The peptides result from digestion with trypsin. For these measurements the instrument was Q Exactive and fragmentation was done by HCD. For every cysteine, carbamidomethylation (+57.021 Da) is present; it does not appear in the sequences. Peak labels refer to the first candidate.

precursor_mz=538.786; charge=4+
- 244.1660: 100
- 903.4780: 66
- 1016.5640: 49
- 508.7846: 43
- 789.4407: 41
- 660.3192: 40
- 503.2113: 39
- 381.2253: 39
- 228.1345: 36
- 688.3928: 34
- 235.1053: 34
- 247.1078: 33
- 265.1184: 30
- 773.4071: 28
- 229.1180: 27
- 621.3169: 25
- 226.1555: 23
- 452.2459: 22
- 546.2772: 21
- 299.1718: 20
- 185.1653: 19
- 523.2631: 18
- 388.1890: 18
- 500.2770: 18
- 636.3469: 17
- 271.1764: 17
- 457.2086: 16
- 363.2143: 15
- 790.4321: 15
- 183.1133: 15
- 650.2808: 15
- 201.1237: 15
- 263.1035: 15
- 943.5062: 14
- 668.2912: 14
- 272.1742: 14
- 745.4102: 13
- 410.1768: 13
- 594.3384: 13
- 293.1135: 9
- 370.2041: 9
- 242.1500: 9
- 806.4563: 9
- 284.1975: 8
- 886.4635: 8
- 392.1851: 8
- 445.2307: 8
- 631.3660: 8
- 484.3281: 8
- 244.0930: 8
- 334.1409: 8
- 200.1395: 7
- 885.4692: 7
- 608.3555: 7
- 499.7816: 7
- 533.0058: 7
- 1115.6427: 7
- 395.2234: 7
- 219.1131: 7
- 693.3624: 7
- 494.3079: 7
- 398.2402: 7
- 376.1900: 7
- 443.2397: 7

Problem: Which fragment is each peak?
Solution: 244.1660 -> y2; 381.2253 -> y3; 494.3079 -> y4; 631.3660 -> y5; 688.3928 -> y6; 789.4407 -> y7; 395.2234 -> y7++; 903.4780 -> y8; 452.2459 -> y8++; 1016.5640 -> y9; 508.7846 -> y9++; 1115.6427 -> y10; 293.1135 -> b2; 668.2912 -> b5; 886.4635 -> b17++; 226.1555 -> y2-H2O; 363.2143 -> y3-H2O; 885.4692 -> y8-H2O; 443.2397 -> y8-H2O++; 499.7816 -> y9-H2O++; 500.2770 -> y9-NH3++; 388.1890 -> b3-H2O; 503.2113 -> b4-H2O; 650.2808 -> b5-H2O; 265.1184 -> a2; 200.1395 -> LN-CO internal; 201.1237 -> LD-CO internal; 219.1131 -> FA internal; 228.1345 -> LN internal; 229.1180 -> LD internal; 242.1500 -> GIA internal; 263.1035 -> DF internal; 284.1975 -> IAV internal; 299.1718 -> AGGI internal; 334.1409 -> DFA internal; 376.1900 -> LDF internal; 392.1851 -> YLD internal; 398.2402 -> AVLN internal; 410.1768 -> NTGH internal; 445.2307 -> GHLH internal

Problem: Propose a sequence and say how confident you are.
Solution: EYLDFAGGIAVLNTGHLHPK
Probability correct: 99%

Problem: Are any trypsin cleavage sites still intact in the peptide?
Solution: No missed sites.

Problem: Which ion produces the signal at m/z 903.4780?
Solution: Assignment for m/z 903.4780: y8, i.e. the last 8 residues (NTGHLHPK), charge 1+.